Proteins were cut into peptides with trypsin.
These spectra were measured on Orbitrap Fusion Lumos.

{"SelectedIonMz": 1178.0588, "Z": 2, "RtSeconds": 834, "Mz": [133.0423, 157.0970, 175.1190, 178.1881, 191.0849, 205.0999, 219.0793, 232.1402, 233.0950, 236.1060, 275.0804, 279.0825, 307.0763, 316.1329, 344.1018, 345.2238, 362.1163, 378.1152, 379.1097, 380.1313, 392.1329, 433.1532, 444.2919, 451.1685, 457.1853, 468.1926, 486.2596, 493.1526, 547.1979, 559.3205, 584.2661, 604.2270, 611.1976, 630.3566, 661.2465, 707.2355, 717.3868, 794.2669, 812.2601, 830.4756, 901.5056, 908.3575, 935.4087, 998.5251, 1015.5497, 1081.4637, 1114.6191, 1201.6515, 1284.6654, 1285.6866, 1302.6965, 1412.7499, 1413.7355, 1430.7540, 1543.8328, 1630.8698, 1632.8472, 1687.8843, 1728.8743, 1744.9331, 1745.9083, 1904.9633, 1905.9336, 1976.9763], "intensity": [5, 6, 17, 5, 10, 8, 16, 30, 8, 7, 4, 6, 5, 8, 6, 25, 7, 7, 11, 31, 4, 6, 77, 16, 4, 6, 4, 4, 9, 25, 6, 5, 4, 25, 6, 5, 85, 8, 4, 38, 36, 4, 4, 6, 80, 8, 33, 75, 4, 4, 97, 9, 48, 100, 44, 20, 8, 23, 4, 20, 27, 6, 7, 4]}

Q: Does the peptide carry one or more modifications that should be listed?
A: Yes. What should be reported: oxidation on M3 and carbamidomethylation on C5.

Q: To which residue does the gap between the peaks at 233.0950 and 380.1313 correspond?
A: Gap of 147.0363 observed, consistent with residue mass 147.0354 for methionine (M) with oxidation.

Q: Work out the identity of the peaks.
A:
133.04  immonium C(cam)
175.12  y1
191.08  int(M[+15.9949]A-CO)
205.10  a2
219.08  int(M[+15.9949]A)
232.14  y2
233.10  b2
275.08  int(C[+57.0215]GG)
279.08  int(MM[+15.9949])
316.13  b3-CH4SO
345.22  y3
362.12  b3-H2O
379.11  int(M[+15.9949]AC[+57.0215])
380.13  b3
433.15  b4-H2O
444.29  y4
451.17  b4
547.20  b5-CH4SO
559.32  y5
611.20  b5
630.36  y6
661.25  b7-CH4SO
707.24  b7-H2O
717.39  y7
794.27  b8-H2O
830.48  y8
901.51  y9
998.53  y10-NH3
1015.55  y10
1114.62  y11
1201.65  y12
1285.69  y13-NH3
1302.70  y13
1412.75  y14-H2O
1413.74  y14-NH3
1430.75  y14
1543.83  y15
1630.87  y16
1687.88  y17
1744.93  y18
1904.96  y19

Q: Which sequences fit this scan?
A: {"TMM[+15.9949]AC[+57.0215]GGSIQTSVNALSADVLGR": 0.95, "TM[+15.9949]MAC[+57.0215]GGSIQTSVNALSADVLGR": 0.05}
The doubt is over which residue is modified.

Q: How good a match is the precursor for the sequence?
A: The calculated value is m/z 1178.0587, and the resulting error is +0.1 ppm.

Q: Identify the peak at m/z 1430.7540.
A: m/z 1430.7540 is assigned as y14, that is, the last 14 residues (QTSVNALSADVLGR), charge 1+.